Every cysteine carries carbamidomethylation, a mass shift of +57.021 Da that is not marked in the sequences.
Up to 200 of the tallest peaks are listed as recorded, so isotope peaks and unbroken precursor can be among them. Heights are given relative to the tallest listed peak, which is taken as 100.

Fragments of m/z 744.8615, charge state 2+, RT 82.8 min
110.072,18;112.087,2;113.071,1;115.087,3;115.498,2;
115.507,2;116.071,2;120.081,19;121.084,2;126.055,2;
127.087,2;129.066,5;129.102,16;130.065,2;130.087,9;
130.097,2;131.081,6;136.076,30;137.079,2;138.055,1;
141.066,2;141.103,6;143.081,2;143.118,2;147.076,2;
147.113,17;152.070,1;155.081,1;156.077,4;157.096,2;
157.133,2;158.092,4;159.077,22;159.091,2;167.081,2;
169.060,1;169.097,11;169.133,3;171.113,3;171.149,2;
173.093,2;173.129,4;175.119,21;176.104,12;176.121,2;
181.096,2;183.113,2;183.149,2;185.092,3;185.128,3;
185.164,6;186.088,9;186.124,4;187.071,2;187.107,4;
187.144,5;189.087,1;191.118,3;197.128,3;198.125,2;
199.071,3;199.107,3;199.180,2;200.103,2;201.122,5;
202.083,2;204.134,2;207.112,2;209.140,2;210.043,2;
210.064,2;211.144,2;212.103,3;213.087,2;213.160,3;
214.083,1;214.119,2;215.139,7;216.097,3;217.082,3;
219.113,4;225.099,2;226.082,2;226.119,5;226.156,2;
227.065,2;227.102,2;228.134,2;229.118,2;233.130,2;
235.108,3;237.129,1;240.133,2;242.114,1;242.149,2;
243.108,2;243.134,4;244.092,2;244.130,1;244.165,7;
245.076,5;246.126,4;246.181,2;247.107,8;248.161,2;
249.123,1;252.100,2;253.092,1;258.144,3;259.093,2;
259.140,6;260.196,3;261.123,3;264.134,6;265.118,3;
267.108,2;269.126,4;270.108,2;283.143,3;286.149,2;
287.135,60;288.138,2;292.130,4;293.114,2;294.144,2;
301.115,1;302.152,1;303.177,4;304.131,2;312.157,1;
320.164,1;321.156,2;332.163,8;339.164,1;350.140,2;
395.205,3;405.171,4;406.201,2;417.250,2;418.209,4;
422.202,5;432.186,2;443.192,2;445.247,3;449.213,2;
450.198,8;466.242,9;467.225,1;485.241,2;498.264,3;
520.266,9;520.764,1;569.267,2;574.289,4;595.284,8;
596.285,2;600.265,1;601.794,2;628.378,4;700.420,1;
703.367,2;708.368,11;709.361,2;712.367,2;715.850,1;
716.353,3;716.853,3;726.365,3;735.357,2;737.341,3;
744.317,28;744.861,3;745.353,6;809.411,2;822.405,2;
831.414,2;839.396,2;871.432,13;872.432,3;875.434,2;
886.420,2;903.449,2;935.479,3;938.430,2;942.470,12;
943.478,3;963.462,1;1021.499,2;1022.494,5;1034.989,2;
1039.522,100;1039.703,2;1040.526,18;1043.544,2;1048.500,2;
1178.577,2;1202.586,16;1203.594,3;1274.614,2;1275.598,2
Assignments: 112.087 Imm-R-NH3, 131.081 a2, 136.076 Imm-Y, 137.079 Imm-Y 13C, 141.066 b2-H2O, 141.103 int PA-CO, 158.092 y1-NH3, 159.077 b2, 169.097 int PA, 175.119 y1, 176.121 y1 13C, 186.088 int GQ, 207.112 int AY-CO, 215.139 int LE-CO, 233.130 int YP-CO, 235.108 int AY, 243.134 int LE, 259.140 a3, 261.123 int YP, 264.134 int QY-CO, 265.118 int EY-CO, 269.126 b3-H2O, 270.108 b3-NH3, 286.149 y2-NH3, 287.135 b3, 288.138 b3 13C, 292.130 int QY, 293.114 int EY, 303.177 y2, 332.163 int YPA, 406.201 int YLE, 422.202 a4, 432.186 b4-H2O, 445.247 int PAYL, 449.213 y3-NH3, 450.198 b4, 466.242 y3, 520.266 y8 2+, 520.764 y8 2+ 13C, 574.289 int PAYLE, 595.284 y4, 596.285 y4 13C, 601.794 y9 2+, 708.368 y5, 744.861 p 2+, 871.432 y6, 872.432 y6 13C, 942.470 y7, 943.478 y7 13C, 1022.494 y8-NH3, 1039.522 y8, 1040.526 y8 13C, 1202.586 y9, 1203.594 y9 13C
Matches:
1. TGQYPAYLEYQR [high]
Chemical formula: C68H97N17O21; Calculated mass: 1487.7045 Da; Error: +2.7 ppm; Intensity explained: 52%; From protein: Aspartic protease 6 (asp-6, O01530); Residues: 35-46; Organism: Caenorhabditis elegans

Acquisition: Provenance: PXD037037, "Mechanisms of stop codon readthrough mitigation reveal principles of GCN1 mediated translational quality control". The study's record names Caenorhabditis elegans and Homo sapiens. Proteolytic enzyme: trypsin. Instrument: Q Exactive HF (fragmentation by HCD).